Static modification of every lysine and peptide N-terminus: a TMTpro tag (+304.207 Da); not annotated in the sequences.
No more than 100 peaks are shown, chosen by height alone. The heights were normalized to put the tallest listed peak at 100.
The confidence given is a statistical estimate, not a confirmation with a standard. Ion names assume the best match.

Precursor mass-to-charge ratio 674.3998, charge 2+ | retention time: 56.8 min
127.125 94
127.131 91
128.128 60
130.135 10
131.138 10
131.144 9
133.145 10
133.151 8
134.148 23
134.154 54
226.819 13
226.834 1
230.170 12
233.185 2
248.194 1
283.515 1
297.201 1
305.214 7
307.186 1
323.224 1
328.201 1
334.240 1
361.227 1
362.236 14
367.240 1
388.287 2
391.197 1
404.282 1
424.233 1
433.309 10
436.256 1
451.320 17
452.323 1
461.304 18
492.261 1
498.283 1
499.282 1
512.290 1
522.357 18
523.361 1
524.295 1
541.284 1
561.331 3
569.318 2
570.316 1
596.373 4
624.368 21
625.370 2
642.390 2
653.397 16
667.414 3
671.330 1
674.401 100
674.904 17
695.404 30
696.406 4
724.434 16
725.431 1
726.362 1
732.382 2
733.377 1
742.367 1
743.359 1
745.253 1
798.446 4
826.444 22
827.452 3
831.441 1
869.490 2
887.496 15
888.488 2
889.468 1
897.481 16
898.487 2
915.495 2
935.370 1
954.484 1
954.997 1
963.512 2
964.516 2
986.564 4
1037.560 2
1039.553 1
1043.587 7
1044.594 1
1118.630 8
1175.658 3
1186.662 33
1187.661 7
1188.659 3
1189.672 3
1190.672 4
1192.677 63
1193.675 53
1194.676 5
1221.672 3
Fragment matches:
| m/z | ion |
|---|---|
| 127.125 | tag reporter |
| 127.131 | tag reporter |
| 128.128 | tag reporter |
| 130.135 | tag reporter |
| 131.138 | tag reporter |
| 131.144 | tag reporter |
| 133.145 | tag reporter |
| 133.151 | tag reporter |
| 134.148 | tag reporter |
| 134.154 | tag reporter |
| 305.214 | tag ion |
| 334.240 | a1+ |
| 362.236 | b1+ |
| 433.309 | a2+ |
| 451.320 | y1+ |
| 452.323 | y1+ 13C |
| 461.304 | b2+ |
| 522.357 | y2+ |
| 523.361 | y2+ 13C |
| 596.373 | a3+ |
| 624.368 | b3+ |
| 625.370 | b3+ 13C |
| 653.397 | y3+ |
| 667.414 | a4+ |
| 674.401 | precursor++ |
| 674.904 | precursor++ 13C |
| 695.404 | b4+ |
| 696.406 | b4+ 13C |
| 724.434 | y4+ |
| 725.431 | y4+ 13C |
| 798.446 | a5+ |
| 826.444 | b5+ |
| 827.452 | b5+ 13C |
| 869.490 | a6+ |
| 887.496 | y5+ |
| 897.481 | b6+ |
| 898.487 | b6+ 13C |
| 986.564 | y6+ |
Top hit: GVYAMAK (prob. 99%)
Modified residues: only the fixed ones
Chemical formula: C49[13C]14H104N10[15N]4O15S
Precursor mass error: -2.0 ppm
Bond coverage: 6 of 6
Species: Bdellovibrio bacteriovorus

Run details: Organism(s): Bdellovibrio bacteriovorus HD100. Recorded for this sample: strain: HD100 and K-12 MG1655; material: cell pellet; genotype: wild type; medium: Ca/HEPES buffer. The digestion used trypsin. Instrument = Orbitrap Fusion Lumos.